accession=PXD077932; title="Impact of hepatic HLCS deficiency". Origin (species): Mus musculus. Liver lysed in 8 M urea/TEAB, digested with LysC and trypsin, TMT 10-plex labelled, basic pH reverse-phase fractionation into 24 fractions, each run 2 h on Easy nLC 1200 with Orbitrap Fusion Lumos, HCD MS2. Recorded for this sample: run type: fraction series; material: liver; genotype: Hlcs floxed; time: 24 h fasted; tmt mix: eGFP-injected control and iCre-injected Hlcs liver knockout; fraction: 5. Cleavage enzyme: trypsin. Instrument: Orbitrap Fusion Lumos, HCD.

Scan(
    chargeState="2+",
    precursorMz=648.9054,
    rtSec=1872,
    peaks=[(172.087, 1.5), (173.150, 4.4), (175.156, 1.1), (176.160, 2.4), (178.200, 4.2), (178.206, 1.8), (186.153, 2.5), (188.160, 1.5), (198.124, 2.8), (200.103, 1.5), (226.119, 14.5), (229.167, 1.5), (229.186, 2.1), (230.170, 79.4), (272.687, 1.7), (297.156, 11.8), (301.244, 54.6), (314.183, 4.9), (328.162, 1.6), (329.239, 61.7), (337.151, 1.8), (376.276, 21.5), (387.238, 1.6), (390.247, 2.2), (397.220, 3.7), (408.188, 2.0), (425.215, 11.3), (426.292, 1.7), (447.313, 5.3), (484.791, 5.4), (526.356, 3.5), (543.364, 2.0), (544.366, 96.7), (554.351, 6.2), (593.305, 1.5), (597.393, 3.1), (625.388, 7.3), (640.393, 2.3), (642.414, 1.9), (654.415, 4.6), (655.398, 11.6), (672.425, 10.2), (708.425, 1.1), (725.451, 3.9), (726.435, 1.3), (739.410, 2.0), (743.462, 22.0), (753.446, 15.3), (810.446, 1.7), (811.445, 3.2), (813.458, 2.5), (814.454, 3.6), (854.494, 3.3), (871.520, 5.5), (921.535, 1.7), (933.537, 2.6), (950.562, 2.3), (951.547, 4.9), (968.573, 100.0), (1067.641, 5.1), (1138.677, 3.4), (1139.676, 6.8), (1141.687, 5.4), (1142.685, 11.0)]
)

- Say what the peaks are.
  internal PQ-CO at 198.124; internal QA at 200.103; internal PQ at 226.119; tag ion at 230.170; internal PQA at 297.156; a1 at 301.244; internal QAQ at 328.162; b1 at 329.239; y1 at 376.276; internal PQAQ at 425.215; b2 at 426.292; y2 at 447.313; y7++ at 484.791; a3 at 526.356; y3 at 544.366; b3 at 554.351; internal PQAQPA at 593.305; a4 at 597.393; b4 at 625.388; prec-NH3++ at 640.393; y4-H2O at 654.415; y4-NH3 at 655.398; y4 at 672.425; a5 at 725.451; y5-NH3 at 726.435; y5 at 743.462; b5 at 753.446; y6-NH3 at 854.494; y6 at 871.520; b7 at 921.535; y7-NH3 at 951.547; y7 at 968.573

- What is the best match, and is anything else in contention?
  [TMT6plex]-VPQAQPAK[TMT6plex]
Posterior probability: 99%

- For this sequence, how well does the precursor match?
  The theoretical value, m/z 648.9056, yields a relative error of -0.4 ppm.

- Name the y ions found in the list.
  y1, y2, y3, y4, y5, y6 and y7.

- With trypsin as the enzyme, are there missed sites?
  Zero.

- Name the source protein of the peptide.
  Double-stranded RNA-binding protein Staufen homolog 1 (Stau1, Q9Z108), residues 266 to 273.